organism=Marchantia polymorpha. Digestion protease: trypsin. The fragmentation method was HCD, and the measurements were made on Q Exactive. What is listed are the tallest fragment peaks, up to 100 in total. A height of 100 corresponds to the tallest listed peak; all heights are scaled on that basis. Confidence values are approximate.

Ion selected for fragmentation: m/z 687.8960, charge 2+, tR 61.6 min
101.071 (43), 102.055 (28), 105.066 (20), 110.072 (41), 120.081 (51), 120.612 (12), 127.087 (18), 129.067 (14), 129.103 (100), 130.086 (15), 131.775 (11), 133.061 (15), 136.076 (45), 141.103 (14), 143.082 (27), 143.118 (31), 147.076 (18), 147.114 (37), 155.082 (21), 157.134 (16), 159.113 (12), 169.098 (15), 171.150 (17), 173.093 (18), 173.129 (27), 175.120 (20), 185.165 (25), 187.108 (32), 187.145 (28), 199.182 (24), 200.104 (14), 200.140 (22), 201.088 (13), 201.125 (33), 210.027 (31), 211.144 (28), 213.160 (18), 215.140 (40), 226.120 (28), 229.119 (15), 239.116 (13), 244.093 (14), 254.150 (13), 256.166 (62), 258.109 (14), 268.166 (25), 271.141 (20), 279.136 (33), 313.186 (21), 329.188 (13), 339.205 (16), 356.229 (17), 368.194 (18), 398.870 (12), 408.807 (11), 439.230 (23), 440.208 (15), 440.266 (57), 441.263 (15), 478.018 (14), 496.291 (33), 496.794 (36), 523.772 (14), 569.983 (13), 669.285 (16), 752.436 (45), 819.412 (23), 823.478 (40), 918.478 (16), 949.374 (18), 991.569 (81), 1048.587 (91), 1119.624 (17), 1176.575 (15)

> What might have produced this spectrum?
AALAGPAAAQIPAPR (99%)

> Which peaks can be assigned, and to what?
y1	175.120
y4	440.266
y7	752.436
y8	823.478
y10	991.569
y10(2+)	496.291
y11	1048.587
y12	1119.624
b2	143.082
b3	256.166
internal-AGP	226.120
internal-AAQ	271.141
internal-AQI	313.186
internal-QIP	339.205
internal-PAAAQ	439.230
immonium Q	101.071
y10(2+) 13C	496.794

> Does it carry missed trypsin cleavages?
Missed sites: 0.

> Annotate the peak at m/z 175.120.
Peak at m/z 175.120, assigned y1: the last residue (R), charge 1+.